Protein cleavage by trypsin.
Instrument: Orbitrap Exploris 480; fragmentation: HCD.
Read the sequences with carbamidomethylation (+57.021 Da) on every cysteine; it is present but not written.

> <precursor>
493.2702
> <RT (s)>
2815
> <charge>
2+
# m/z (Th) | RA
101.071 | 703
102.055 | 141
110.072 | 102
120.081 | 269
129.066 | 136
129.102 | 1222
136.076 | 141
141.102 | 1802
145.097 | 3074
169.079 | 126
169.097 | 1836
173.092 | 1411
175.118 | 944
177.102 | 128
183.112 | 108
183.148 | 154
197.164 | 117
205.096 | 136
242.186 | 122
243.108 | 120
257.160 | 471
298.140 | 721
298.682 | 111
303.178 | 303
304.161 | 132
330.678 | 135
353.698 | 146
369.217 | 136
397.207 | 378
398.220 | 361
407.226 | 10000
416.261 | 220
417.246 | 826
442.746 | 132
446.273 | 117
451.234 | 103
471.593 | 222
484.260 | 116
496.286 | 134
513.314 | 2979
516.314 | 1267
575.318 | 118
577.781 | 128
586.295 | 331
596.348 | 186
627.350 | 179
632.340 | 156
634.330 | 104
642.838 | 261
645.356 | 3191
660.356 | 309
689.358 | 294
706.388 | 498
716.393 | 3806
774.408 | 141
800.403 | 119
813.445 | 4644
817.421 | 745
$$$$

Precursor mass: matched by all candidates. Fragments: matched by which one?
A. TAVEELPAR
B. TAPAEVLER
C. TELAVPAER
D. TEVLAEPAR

B
Match counts for b and y ions: 5 for A, 10 for B, 3 for C and 2 for D.

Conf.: firm
Fragment annotation:
y1	175.118
y2	304.161
y3	417.246
y4	516.314
y5	645.356
y6	716.393
y7	813.445
y7^2	407.226
y8^2	442.746
b2	173.092
y5-H2O	627.350
y7-H2O^2	398.220
a2	145.097
parent-H2O^2	484.260
internal-AP-CO	141.102
internal-AP	169.097
internal-PAE	298.140
internal-PAEV	397.207
E immonium	102.055
Probable second peptide in the scan: KIGFEGGQM[+15.9949]PLQR, 3+, precursor 492.92. Ions: b2 242.186, y2 303.178, y3 416.261, b4 446.273, y4 513.314, b5 575.318, b6 632.340, b7 689.358, b8 817.421